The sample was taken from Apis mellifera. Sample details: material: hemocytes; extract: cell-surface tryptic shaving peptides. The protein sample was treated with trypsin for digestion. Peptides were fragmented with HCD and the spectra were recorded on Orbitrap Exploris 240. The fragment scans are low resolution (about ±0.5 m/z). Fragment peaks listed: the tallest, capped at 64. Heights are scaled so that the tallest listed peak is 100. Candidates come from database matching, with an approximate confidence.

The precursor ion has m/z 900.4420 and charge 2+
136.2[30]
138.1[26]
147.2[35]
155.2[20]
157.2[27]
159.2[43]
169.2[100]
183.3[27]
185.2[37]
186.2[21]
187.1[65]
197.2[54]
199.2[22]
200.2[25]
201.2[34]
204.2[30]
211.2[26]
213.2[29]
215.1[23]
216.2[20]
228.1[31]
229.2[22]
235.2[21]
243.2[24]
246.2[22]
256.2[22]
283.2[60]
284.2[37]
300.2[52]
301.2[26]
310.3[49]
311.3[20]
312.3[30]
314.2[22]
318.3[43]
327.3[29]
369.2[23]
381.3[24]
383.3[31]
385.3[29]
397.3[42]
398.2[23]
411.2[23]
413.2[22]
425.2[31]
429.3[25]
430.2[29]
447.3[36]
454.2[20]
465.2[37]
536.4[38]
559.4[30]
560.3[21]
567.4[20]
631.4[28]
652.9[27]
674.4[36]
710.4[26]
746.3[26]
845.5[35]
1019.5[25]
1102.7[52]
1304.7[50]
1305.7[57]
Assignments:
mz,ion
147.2,y_1 +K
204.2,y_2 +G
318.3,y_3 +N
447.3,y_4 +E
631.4,y_6 +AI
746.3,y_7 +D
1304.7,y_12
652.9,y_12^2
187.1,b_2 +DA
300.2,b_3 +L
397.3,b_4 +P
430.2,y_4-NH3
169.2,b_2-H2O
159.2,a_2
369.2,a_4
429.3,y_4-H2O or y_8-H2O^2
Sequence: DALPVPGQFEDAIENGK (prob. 99%)
Modifications: none
Molecular formula: C79H122N20O28
Theoretical neutral mass: 1798.8737 Da
Precursor mass error: -2.4 ppm
Backbone bonds with an ion: 10 of 16
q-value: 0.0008
Measured neutral mass: 1798.869 Da
Residues the ladder does not order: D1-A2, P6-E10, A12-I13